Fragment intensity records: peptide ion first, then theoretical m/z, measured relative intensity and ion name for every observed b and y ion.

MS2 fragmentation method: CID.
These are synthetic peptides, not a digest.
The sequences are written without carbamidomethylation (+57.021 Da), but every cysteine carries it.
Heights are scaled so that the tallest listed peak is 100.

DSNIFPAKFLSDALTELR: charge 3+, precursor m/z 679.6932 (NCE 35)
203.066[1][b2] 209.126[1][y3++] 259.650[1][y4++] 288.203[11][y2]
316.192[1][y5++] 317.109[7][b3] 409.224[1][y7++] 417.246[22][y3]
430.193[17][b4] 437.227[1][b8++] 452.740[4][y8++] 509.282[3][y9++]
510.761[2][b9++] 518.293[57][y4] 567.303[16][b10++] 577.262[15][b5]
582.817[1][y10++] 610.819[13][b11++] 631.377[40][y5] 646.864[3][y11++]
668.333[33][b12++] 674.314[1][b6] 702.414[11][y6] 703.851[61][b13++]
730.909[43][y13++] 745.352[2][b7] 760.393[60][b14++] 804.443[100][y14++]
810.917[36][b15++] 817.441[12][y7] 860.985[11][y15++] 873.446[2][b8]
875.438[19][b16++] 904.473[23][y8] 918.007[8][y16++] 931.980[7][b17++]
961.523[1][y17++] 1017.557[1][y9] 1020.515[5][b9] 1133.599[4][b10]
1164.626[1][y10] 1220.631[1][b11] 1292.721[1][y11] 1335.658[1][b12]
1406.695[1][b13] 1519.779[1][b14] 1620.827[1][b15]

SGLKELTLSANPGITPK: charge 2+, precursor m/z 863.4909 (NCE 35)
244.166[2][y2] 258.145[2][b3] 345.213[21][y3] 386.240[4][b4]
399.229[1][y8++] 458.297[1][y4] 465.269[1][b9++] 499.287[2][y10++]
515.282[23][b5] 515.319[23][y5] 549.811[1][y11++] 606.335[1][b12++]
606.353[1][y12++] 612.372[55][y6] 628.366[34][b6] 634.846[1][b13++]
670.875[2][y13++] 691.388[2][b14++] 726.414[38][y7] 729.414[27][b7]
734.922[17][y14++] 741.912[1][b15++] 790.438[4][b16++] 791.464[7][y15++]
797.452[48][y8] 819.975[6][y16++] 842.498[71][b8] 884.484[100][y9]
929.530[25][b9] 997.568[59][y10] 1000.567[21][b10] 1098.615[73][y11]
1114.610[41][b11] 1211.663[48][b12] 1211.699[48][y12] 1268.684[4][b13]
1340.742[40][y13] 1381.769[44][b14] 1468.837[1][y14] 1482.816[25][b15]
1579.869[1][b16] 1581.921[1][y15]

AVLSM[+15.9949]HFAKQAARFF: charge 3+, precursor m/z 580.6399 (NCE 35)
166.086[1][y1] 171.113[2][b2] 235.132[1][y3++] 284.197[1][b3]
306.169[1][y5++] 313.155[1][y2] 328.165[1][b6++] 370.198[1][y6++]
371.229[1][b4] 434.245[4][y7++] 437.218[1][b8++] 469.256[1][y3]
469.764[3][y8++] 501.266[2][b9++] 518.264[9][b5] 540.293[7][y4]
543.298[5][y9++] 565.295[4][b10++] 600.813[2][b11++] 611.330[10][y5]
611.828[10][y10++] 636.332[1][b12++] 655.323[1][b6] 685.345[6][y11++]
714.382[2][b13++] 728.861[41][y12++] 739.389[7][y6] 785.403[100][y13++]
787.917[4][b14++] 802.392[2][b7] 834.938[1][y14++] 867.484[2][y7]
873.429[4][b8] 938.521[1][y8] 1001.524[2][b9] 1085.589[1][y9]
1222.648[1][y10]

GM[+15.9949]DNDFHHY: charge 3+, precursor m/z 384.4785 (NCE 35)
160.074[1][y2++] 182.081[3][y1] 205.064[5][b2] 228.603[1][y3++]
302.137[47][y4++] 319.140[2][y2] 320.091[3][b3] 359.651[7][y5++]
416.672[11][y6++] 417.148[11][b7++] 434.134[1][b4] 456.199[6][y3]
474.186[100][y7++] 485.677[8][b8++] 547.703[9][y8++] 549.161[8][b5]
603.267[2][y4] 696.229[1][b6] 718.294[1][y5]

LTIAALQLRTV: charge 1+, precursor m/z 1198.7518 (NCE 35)
375.235[1][y3] 399.260[2][b4] 470.297[7][b5] 488.319[6][y4]
583.381[8][b6] 616.378[5][y5] 711.440[16][b7] 729.462[9][y6]
800.499[10][y7] 824.524[9][b8] 871.536[8][y8] 980.625[100][b9]
984.620[11][y9] 1081.673[38][b10] 1085.668[4][y10]

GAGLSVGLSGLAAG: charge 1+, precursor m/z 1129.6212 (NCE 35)
331.198[1][y4] 386.203[1][b5] 388.219[1][y5] 475.251[2][y6]
485.272[1][b6] 542.293[3][b7] 588.335[4][y7] 645.357[12][y8]
655.377[7][b8] 742.409[6][b9] 744.425[7][y9] 799.431[8][b10]
831.457[14][y10] 912.515[35][b11] 944.541[8][y11] 983.552[65][b12]
1001.563[41][y12] 1054.589[100][b13] 1072.600[2][y13]

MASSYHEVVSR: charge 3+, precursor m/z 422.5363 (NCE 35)
175.119[8][y1] 181.113[1][y3++] 203.085[10][b2] 262.151[1][y2]
290.117[1][b3] 295.169[1][y5++] 339.139[1][b6++] 361.219[2][y3]
363.698[1][y6++] 377.149[1][b4] 403.661[2][b7++] 445.230[2][y7++]
453.195[1][b8++] 460.288[2][y4] 488.746[6][y8++] 502.729[1][b9++]
532.262[100][y9++] 540.212[1][b5] 546.245[1][b10++] 567.781[49][y10++]
589.330[2][y5] 677.271[1][b6] 726.389[1][y6] 806.314[1][b7]
889.453[1][y7] 905.382[1][b8]

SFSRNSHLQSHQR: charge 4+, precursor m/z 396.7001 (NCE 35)
147.417[1][y3+++] 152.092[1][y2++] 175.119[3][y1] 176.428[1][y4+++]
219.114[1][y5+++] 220.622[2][y3++] 235.108[8][b2] 239.624[1][b4++]
256.809[1][y6+++] 296.646[2][b5++] 302.495[3][y7+++] 303.178[16][y2]
310.491[1][b8+++] 322.140[2][b3] 328.167[1][y5++] 340.162[1][b6++]
353.177[2][b9+++] 369.520[4][y9+++] 382.188[5][b10+++] 384.709[19][y6++]
408.691[4][b7++] 427.874[5][b11+++] 440.236[3][y3] 450.564[100][y11+++]
453.239[9][y7++] 465.233[5][b8++] 470.560[4][b12+++] 499.587[12][y12+++]
527.268[9][y4] 529.262[3][b9++] 553.776[3][y9++] 572.778[2][b10++]
592.284[4][b5] 641.308[1][b11++] 655.327[7][y5] 675.343[1][y11++]
679.316[2][b6] 768.411[1][y6] 816.375[1][b7]

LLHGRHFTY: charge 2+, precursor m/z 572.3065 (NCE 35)
182.081[3][y1] 227.175[1][b2] 283.129[3][y2] 284.132[1][y4++]
357.712[2][b6++] 362.182[1][y5++] 364.234[6][b3] 421.256[1][b4]
430.197[2][y3] 431.246[7][b7++] 459.222[100][y7++] 481.770[73][b8++]
515.765[9][y8++] 577.357[1][b5] 714.416[5][b6] 723.357[1][y5]
780.379[15][y6] 861.484[5][b7] 917.438[5][y7] 962.532[2][b8]

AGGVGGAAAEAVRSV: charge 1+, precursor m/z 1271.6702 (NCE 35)
361.219[2][y3] 399.199[1][b6] 460.288[3][y4] 470.236[3][b7]
531.325[63][y5] 541.273[3][b8] 612.310[4][b9] 660.367[6][y6]
731.405[9][y7] 741.353[12][b10] 802.442[12][y8] 812.390[18][b11]
873.479[11][y9] 911.458[11][b12] 930.500[20][y10] 987.522[15][y11]
1067.559[100][b13] 1086.590[13][y12] 1143.612[44][y13] 1154.591[51][b14]
1200.633[8][y14]

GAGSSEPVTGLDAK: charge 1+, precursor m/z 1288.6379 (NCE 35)
446.261[1][y4] 489.194[1][b6] 503.282[9][y5] 586.247[4][b7]
604.330[31][y6] 685.315[8][b8] 703.398[2][y7] 786.363[7][b9]
800.451[100][y8] 843.384[3][b10] 929.494[8][y9] 956.468[11][b11]
1016.526[9][y10] 1071.495[64][b12] 1103.558[7][y11] 1142.532[15][b13]
1160.579[34][y12] 1231.616[2][y13]

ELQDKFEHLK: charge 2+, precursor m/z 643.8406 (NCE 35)
243.134[6][b2] 260.197[22][y2] 337.187[3][y5++] 371.193[8][b3]
381.195[1][b6++] 397.256[35][y3] 401.235[5][y6++] 445.716[1][b7++]
458.748[4][y7++] 486.219[15][b4] 514.246[100][b8++] 522.777[23][y8++]
526.298[31][y4] 570.788[73][b9++] 579.319[53][y9++] 614.314[8][b5]
673.367[63][y5] 761.383[10][b6] 801.462[73][y6] 890.425[28][b7]
916.489[61][y7] 1027.484[41][b8] 1044.547[21][y8] 1140.568[36][b9]
1157.631[1][y9]

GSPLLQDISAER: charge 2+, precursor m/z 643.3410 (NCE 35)
242.114[1][b3] 304.162[2][y2] 345.674[1][y6++] 355.198[3][b4]
375.199[6][y3] 462.231[13][y4] 466.246[1][y8++] 468.282[12][b5]
571.314[100][y10++] 575.315[6][y5] 596.340[7][b6] 614.830[5][y11++]
690.342[13][y6] 711.367[3][b7] 818.400[26][y7] 824.451[10][b8]
911.483[5][b9] 931.484[11][y8] 982.520[1][b10] 1044.568[2][y9]
1111.563[2][b11] 1141.621[1][y10] 1228.653[1][y11]

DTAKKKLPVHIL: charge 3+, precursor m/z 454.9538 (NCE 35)
132.102[4][y1] 208.611[1][b4++] 217.082[3][b2] 241.160[1][y4++]
245.186[8][y2] 288.119[3][b3] 289.687[14][y5++] 336.706[22][b6++]
346.229[10][y6++] 382.245[8][y3] 393.248[36][b7++] 410.276[9][y7++]
416.214[13][b4] 474.324[5][y8++] 481.313[4][y4] 491.308[5][b9++]
538.371[10][y9++] 544.309[9][b5] 559.838[100][b10++] 573.890[7][y10++]
578.366[32][y5] 616.380[81][b11++] 624.414[8][y11++] 672.404[4][b6]
691.450[8][y6] 785.488[5][b7] 819.545[1][y7] 882.541[1][b8]
947.640[1][y8] 981.609[1][b9]